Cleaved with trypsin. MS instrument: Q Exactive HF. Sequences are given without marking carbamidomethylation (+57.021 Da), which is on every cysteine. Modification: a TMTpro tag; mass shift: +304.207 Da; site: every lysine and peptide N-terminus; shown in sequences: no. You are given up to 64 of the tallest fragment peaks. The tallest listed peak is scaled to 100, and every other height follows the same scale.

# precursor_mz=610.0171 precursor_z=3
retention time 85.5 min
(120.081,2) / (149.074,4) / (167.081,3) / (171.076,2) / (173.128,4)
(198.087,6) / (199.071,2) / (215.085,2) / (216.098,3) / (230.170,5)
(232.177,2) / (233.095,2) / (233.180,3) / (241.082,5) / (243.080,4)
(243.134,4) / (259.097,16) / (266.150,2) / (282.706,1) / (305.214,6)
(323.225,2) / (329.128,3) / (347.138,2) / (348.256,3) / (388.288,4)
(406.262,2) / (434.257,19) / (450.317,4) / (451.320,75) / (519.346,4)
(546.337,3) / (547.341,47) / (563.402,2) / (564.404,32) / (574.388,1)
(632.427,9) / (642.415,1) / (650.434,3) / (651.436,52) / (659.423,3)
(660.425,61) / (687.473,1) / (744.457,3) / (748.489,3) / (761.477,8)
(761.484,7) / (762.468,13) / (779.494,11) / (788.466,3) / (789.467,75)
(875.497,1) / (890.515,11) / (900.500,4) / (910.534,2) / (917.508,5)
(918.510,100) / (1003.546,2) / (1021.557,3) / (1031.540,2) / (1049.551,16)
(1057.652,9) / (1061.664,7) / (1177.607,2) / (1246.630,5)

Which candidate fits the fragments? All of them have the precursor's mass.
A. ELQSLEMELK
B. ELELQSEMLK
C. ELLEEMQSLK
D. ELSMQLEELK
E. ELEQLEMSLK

Pick C, ELLEEMQSLK. Series b and y, matched ions: 5 for A, 6 for B, 13 for C, 5 for D and 7 for E.

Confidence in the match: almost certain
Matched peaks: y1 451.320; y2 564.404; y2 2+ 282.706; y3 651.436; y4 779.494; y5 910.534; b1 434.257; b2 547.341; b3 660.425; b4 789.467; b5 918.510; b6 1049.551; b7 1177.607; y4-H2O 761.484; y4-NH3 762.468; b3-H2O 642.415; b5-H2O 900.500; b6-H2O 1031.540; b8-H2O 1246.630; a1 406.262; a2 519.346; a3 632.427; a4 761.477; a5 890.515; a6 1021.557; int QS-H2O 198.087; int QS 216.098; int LE 243.134; int MQS-H2O 329.128; int MQS 347.138; whole tag 305.214